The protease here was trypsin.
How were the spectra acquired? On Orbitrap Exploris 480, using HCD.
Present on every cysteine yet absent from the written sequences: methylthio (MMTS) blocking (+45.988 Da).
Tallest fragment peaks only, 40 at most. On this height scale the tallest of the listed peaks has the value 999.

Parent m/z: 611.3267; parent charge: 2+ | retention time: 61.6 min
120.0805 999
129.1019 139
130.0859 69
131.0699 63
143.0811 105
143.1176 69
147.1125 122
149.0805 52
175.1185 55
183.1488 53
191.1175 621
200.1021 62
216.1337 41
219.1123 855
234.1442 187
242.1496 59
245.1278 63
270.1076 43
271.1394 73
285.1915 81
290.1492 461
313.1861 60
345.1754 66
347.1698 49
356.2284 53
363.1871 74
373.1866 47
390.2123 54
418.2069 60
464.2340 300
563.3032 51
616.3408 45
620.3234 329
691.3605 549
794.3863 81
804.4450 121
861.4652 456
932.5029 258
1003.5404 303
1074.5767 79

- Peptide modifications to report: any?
  No modification to report.

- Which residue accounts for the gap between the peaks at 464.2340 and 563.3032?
  With a residue mass of 99.0684, valine (V) matches the gap of 99.0692.

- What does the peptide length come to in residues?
  13 amino acid residues.

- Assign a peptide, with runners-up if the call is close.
  1) FAAAGIAGVTESK: firm

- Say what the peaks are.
  120.0805 imm. F | 129.1019 y1-H2O | 130.0859 y1-NH3 | 143.0811 internal AA | 147.1125 y1 | 191.1175 a2 | 200.1021 internal AAG | 216.1337 y2-H2O | 219.1123 b2 | 234.1442 y2 | 242.1496 internal AGI | 271.1394 internal AAAG | 290.1492 b3 | 313.1861 internal AAGI | 345.1754 y3-H2O | 363.1871 y3 | 390.2123 a5 | 418.2069 b5 | 464.2340 y4 | 563.3032 y5 | 620.3234 y6 | 691.3605 y7 | 804.4450 y8 | 861.4652 y9 | 932.5029 y10 | 1003.5404 y11 | 1074.5767 y12

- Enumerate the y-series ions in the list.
  y1, y2, y3, y4, y5, y6, y7, y8, y9, y10, y11 and y12.